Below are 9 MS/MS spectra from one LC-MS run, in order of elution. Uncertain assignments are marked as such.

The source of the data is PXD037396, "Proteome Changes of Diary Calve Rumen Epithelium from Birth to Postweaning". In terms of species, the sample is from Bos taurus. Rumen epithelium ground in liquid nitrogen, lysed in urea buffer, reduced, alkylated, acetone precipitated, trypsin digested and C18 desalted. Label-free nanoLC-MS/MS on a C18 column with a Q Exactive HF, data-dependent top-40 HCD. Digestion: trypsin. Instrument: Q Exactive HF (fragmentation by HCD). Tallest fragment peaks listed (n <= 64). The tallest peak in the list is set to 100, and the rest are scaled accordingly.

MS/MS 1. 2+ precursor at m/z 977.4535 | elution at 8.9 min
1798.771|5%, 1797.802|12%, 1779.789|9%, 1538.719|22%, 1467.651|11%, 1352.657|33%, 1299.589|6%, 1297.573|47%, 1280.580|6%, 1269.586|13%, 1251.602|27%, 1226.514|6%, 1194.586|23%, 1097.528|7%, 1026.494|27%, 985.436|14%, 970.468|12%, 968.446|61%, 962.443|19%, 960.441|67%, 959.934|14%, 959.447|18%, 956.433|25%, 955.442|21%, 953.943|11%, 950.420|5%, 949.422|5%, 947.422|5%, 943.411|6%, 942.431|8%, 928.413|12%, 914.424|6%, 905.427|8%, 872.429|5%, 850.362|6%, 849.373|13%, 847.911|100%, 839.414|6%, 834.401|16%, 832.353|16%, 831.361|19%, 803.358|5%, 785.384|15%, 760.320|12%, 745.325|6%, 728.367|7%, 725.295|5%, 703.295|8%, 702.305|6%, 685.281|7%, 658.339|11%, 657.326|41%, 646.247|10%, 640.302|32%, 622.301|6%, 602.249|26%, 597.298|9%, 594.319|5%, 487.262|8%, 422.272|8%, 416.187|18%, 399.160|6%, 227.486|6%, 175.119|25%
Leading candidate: SGDRGETGPAGPSGAP(+15.99)GPAGSR (0.75)
Fragment annotation:
* 175.12 = y1
* 399.16 = b4-NH3
* 416.19 = b4
* 487.26 = y5
* 602.25 = b6
* 640.30 = y7-NH3
* 657.33 = y7
* 685.28 = b7-H2O
* 703.30 = b7
* 728.37 = y8
* 760.32 = b8
* 785.38 = y9
* 847.91 = y19++
* 872.43 = y10
* 905.43 = y20++
* 928.41 = b10
* 968.45 = parent-H2O++
* 985.44 = b11
* 1026.49 = y12
* 1097.53 = y13
* 1194.59 = y14
* 1251.60 = y15
* 1269.59 = a15
* 1297.57 = b15
* 1352.66 = y16
* 1467.65 = b17
* 1538.72 = y18
* 1779.79 = b21

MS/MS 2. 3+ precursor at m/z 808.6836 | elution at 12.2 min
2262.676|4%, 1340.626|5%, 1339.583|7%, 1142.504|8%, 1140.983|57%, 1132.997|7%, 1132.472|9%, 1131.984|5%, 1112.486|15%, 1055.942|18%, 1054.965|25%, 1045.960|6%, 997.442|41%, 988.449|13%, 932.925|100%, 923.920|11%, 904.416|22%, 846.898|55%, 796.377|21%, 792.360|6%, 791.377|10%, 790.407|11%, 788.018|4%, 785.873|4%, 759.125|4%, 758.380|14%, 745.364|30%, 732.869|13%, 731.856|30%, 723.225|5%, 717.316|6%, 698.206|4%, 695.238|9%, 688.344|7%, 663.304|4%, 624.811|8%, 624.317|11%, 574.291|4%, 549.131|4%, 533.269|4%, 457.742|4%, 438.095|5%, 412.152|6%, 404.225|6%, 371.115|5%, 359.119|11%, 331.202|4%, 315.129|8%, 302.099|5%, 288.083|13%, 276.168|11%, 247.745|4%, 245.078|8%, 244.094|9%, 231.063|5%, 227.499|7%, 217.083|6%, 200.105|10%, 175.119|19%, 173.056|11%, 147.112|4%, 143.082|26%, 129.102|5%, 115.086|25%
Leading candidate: AAGDDEGDTESQTMTRPQETQR with an M+1 precursor (0.99)
Fragment annotation:
* 115.09 = a2
* 143.08 = b2
* 173.06 = internal GD
* 175.12 = y1
* 200.11 = b3
* 217.08 = internal DT
* 231.06 = internal DD
* 244.09 = internal AGD
* 245.08 = internal DE
* 288.08 = internal GDD
* 302.10 = internal DEG
* 315.13 = b4
* 359.12 = internal AGDD
* 404.23 = y3
* 412.15 = b5-H2O
* 457.74 = y7++
* 533.27 = y4
* 624.32 = y10++
* 688.34 = y11++
* 731.86 = y12++
* 758.38 = y6
* 796.38 = y13++
* 846.90 = y14++
* 904.42 = y15++
* 923.92 = y16-H2O++
* 932.93 = y16++
* 988.45 = y17-H2O++
* 997.44 = y17++
* 1045.96 = y18-H2O++
* 1054.97 = y18++
* 1112.49 = y19++
* 1131.98 = y20-H2O++
* 1132.47 = y20-NH3++
* 1140.98 = y20++

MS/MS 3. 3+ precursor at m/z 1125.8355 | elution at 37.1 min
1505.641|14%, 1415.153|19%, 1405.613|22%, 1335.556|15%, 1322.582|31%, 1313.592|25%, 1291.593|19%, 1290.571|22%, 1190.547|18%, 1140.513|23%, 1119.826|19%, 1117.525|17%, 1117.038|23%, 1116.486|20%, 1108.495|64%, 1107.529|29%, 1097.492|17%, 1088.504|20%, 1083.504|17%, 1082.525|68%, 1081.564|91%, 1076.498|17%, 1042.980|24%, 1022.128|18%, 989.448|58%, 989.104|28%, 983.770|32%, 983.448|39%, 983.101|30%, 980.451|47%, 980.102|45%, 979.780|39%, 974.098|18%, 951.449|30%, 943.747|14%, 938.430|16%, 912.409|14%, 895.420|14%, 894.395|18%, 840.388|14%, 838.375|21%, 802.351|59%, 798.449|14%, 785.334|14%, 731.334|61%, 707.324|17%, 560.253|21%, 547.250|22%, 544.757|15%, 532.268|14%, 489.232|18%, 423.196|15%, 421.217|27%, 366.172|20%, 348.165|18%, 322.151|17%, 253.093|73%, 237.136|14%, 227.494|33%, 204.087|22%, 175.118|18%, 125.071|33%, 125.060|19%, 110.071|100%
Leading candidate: HDLGHFMLHC(+57.02)LTTDKYDGHTTYPSHVYE with an M+1 precursor (0.99)
Fragment annotation:
* 110.07 = immonium H
* 253.09 = b2
* 322.15 = internal PSH
* 348.17 = b3-H2O
* 366.17 = b3
* 421.22 = internal PSHV
* 423.20 = b4
* 544.76 = b9++
* 547.25 = y4
* 560.25 = b5
* 707.32 = b6
* 731.33 = y6
* 838.38 = b7
* 894.40 = y7
* 895.42 = b15-NH3++
* 951.45 = b8
* 1042.98 = b17++
* 1088.50 = b9
* 1119.83 = parent-NH3+++
* 1190.55 = b20++
* 1290.57 = y11
* 1313.59 = b22-H2O++
* 1322.58 = b22++
* 1405.61 = y12

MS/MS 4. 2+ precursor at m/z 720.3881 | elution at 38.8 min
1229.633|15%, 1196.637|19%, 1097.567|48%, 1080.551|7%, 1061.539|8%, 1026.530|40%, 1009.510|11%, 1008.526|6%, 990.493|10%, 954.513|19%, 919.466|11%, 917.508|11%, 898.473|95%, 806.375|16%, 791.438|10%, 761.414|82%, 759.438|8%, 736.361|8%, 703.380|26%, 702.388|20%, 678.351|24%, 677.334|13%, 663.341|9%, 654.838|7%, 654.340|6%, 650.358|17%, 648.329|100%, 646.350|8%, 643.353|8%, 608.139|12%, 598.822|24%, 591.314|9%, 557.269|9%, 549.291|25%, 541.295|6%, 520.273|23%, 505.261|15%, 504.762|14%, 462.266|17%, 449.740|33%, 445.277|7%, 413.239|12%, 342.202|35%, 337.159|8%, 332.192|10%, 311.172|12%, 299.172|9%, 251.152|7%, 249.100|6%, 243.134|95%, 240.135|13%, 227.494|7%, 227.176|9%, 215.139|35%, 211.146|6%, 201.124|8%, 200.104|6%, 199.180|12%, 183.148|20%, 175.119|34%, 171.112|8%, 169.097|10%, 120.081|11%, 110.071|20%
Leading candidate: (+26.02)-ALPAAAIEGPAYNR (0.35)
Fragment annotation:
* 175.12 = y1
* 183.15 = a2
* 211.15 = b2
* 663.34 = y13-NH3++
* 677.33 = y6
* 806.38 = y7
* 917.51 = b10
* 919.47 = y8
* 990.49 = y9
* 1061.54 = y10
* 1229.63 = y12

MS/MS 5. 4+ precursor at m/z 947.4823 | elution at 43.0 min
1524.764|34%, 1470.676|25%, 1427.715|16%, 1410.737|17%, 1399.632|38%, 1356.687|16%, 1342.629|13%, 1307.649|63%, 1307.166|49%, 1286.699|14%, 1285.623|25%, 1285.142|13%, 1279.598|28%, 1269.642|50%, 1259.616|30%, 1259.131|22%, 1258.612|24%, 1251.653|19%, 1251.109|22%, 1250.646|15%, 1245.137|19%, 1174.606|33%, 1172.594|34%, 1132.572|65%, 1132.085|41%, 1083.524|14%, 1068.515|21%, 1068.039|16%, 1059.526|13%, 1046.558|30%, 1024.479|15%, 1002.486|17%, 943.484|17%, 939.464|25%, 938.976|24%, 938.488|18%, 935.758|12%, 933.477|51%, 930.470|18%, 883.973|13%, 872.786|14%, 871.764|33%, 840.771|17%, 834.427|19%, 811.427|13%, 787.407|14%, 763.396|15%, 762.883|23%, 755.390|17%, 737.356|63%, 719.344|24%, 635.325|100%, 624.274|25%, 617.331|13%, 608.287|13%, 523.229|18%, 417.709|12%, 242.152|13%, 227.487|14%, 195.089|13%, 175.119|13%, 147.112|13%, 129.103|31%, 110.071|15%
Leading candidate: S(+79.97)QQHTLPVIQPPALSQESLKPASPPTNTQQEQVK (0.30)
Fragment annotation:
* 110.07 = immonium H
* 129.10 = y1-H2O
* 147.11 = y1
* 635.33 = y11++
* 762.88 = y14++
* 787.41 = b21+++
* 938.49 = b26+++
* 1002.49 = b18-H2O++
* 1059.53 = b19-NH3++
* 1068.04 = b19++
* 1132.09 = b20++
* 1172.59 = y10
* 1250.65 = b23-H2O++
* 1251.11 = b23-NH3++
* 1251.65 = y11-H2O
* 1259.62 = b23++
* 1269.64 = y11
* 1356.69 = y12
* 1427.72 = y13
* 1524.76 = y14

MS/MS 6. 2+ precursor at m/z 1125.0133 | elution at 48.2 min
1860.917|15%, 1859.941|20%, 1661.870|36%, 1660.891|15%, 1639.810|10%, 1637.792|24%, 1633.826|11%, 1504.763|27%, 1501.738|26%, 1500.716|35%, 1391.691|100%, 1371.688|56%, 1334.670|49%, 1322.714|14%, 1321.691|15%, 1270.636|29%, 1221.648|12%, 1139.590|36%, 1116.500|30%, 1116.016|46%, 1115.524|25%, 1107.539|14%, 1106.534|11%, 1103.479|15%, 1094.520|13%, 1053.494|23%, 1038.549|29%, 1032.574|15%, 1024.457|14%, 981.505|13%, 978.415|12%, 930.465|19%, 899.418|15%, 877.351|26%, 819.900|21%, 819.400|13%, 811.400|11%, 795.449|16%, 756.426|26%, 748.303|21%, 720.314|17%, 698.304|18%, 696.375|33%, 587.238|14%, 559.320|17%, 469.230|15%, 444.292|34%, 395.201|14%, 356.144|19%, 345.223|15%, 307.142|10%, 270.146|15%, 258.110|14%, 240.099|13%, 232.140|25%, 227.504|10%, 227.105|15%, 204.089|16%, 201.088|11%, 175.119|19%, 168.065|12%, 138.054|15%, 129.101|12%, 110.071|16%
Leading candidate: VTSYC(+57.02)HETMTGWVHDVLGR with an M+1 precursor (0.99)
Fragment annotation:
* 110.07 = immonium H
* 175.12 = y1
* 232.14 = y2
* 270.15 = b3-H2O
* 345.22 = y3
* 444.29 = y4
* 559.32 = y5
* 696.38 = y6
* 720.31 = a6
* 748.30 = b6
* 795.45 = y7
* 819.40 = y14++
* 819.90 = y14++ 13C
* 877.35 = b7
* 899.42 = y15++
* 978.42 = b8
* 1024.46 = y17++
* 1038.55 = y9
* 1115.52 = parent-H2O++
* 1116.02 = parent-NH3++
* 1139.59 = y10
* 1270.64 = y11
* 1371.69 = y12
* 1500.72 = y13
* 1637.79 = y14

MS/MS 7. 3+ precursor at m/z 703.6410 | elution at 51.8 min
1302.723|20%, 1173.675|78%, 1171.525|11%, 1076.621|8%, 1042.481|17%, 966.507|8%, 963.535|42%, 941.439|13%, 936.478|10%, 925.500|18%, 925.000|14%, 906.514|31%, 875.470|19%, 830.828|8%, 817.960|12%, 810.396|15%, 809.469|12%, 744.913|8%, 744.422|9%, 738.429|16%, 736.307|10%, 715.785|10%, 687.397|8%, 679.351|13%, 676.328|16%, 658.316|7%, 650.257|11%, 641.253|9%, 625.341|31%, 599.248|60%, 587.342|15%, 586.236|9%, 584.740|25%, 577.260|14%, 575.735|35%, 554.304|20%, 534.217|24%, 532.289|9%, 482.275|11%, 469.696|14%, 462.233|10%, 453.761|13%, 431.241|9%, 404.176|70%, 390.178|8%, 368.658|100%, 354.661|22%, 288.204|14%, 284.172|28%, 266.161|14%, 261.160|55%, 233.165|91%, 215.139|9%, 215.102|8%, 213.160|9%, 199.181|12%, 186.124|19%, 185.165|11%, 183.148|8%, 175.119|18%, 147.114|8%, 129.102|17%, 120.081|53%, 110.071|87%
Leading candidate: (+26.02)-PSQMEHAMETMMFTFHK (0.45)
Fragment annotation:
* 110.07 = immonium H
* 120.08 = immonium F
* 129.10 = y1-H2O
* 147.11 = y1
* 266.16 = y2-H2O
* 284.17 = y2
* 368.66 = b6++
* 404.18 = b7++
* 431.24 = y3
* 469.70 = b8++
* 532.29 = y4
* 534.22 = b9++
* 575.74 = b10-H2O++
* 577.26 = y9-H2O++
* 584.74 = b10++
* 599.25 = b5
* 641.25 = b11-H2O++
* 650.26 = b11++
* 679.35 = y5
* 715.79 = b12++
* 736.31 = b6
* 810.40 = y6
* 830.83 = b14-H2O++
* 941.44 = y7
* 1042.48 = y8
* 1171.53 = y9

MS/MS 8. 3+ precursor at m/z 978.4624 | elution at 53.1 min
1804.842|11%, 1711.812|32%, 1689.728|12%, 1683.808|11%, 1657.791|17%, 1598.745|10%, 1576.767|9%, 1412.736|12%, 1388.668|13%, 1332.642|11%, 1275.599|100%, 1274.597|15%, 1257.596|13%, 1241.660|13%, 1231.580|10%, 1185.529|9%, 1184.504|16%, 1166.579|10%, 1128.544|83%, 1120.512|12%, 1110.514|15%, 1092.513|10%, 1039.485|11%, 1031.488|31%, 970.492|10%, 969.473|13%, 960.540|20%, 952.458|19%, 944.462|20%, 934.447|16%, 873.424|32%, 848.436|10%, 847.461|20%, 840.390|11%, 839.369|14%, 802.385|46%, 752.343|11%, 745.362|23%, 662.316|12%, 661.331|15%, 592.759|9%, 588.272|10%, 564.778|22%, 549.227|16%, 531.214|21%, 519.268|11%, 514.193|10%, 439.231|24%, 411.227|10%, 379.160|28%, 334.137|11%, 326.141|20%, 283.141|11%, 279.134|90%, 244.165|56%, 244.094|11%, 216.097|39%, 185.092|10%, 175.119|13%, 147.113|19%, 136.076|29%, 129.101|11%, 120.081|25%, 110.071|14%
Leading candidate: SGDNC(+57.02)LLYTHLPLDGFPSAAGPEALC(+57.02)R with an M+2 precursor (0.80); alternatively SGDN(+0.98)C(+57.02)LLYTHLPLDGFPSAAGPEALC(+57.02)R with an M+1 precursor (0.05)
Deamidation and a 13C precursor both add about 1 Da.
Fragment annotation (first sequence):
* 110.07 = immonium H
* 120.08 = immonium F
* 136.08 = immonium Y
* 175.12 = y1
* 185.09 = internal PS
* 519.27 = y4
* 564.78 = y11++
* 745.36 = y6
* 802.39 = y7
* 873.42 = y8
* 944.46 = y9
* 1031.49 = y10
* 1110.51 = y11-H2O
* 1128.54 = y11
* 1257.60 = y12-H2O
* 1274.60 = b11
* 1275.60 = y12
* 1332.64 = y13
* 1657.79 = y16

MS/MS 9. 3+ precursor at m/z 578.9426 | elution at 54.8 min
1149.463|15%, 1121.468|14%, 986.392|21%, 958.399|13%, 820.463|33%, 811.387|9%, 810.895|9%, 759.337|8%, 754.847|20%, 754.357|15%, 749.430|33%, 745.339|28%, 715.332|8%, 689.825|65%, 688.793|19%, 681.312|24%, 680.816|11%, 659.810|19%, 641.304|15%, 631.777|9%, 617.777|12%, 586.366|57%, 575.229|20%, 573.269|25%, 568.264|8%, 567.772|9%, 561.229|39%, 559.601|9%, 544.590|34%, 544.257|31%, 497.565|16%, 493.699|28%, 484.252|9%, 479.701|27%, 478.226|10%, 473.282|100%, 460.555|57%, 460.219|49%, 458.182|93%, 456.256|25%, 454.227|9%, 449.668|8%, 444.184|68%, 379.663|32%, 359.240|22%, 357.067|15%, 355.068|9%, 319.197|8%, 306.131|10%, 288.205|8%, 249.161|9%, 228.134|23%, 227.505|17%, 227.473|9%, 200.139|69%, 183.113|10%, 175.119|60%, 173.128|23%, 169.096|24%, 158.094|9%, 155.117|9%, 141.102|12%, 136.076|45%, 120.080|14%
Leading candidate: NLEPFFEAYINALR with a calcium ion in place of two protons (+37.947 Da) (unlocalised) (0.90)
Fragment annotation:
* 120.08 = immonium F
* 136.08 = immonium Y
* 158.09 = y1-NH3
* 175.12 = y1
* 200.14 = a2
* 228.13 = b2
* 288.21 = y2
* 359.24 = y3
* 454.23 = b4
* 456.26 = y4-NH3
* 460.22 = y11+++
* 460.56 = y11+++ 13C
* 473.28 = y4
* 567.77 = y9++
* 573.27 = parent-NH3+++
* 586.37 = y5
* 641.30 = y10++
* 680.82 = y11-H2O++
* 681.31 = y11-NH3++
* 689.83 = y11++
* 745.34 = y12-H2O++
* 749.43 = y6
* 754.36 = y12++
* 810.90 = y13++
* 820.46 = y7
* 958.40 = a8
* 986.39 = b8
* 1121.47 = a9
* 1149.46 = b9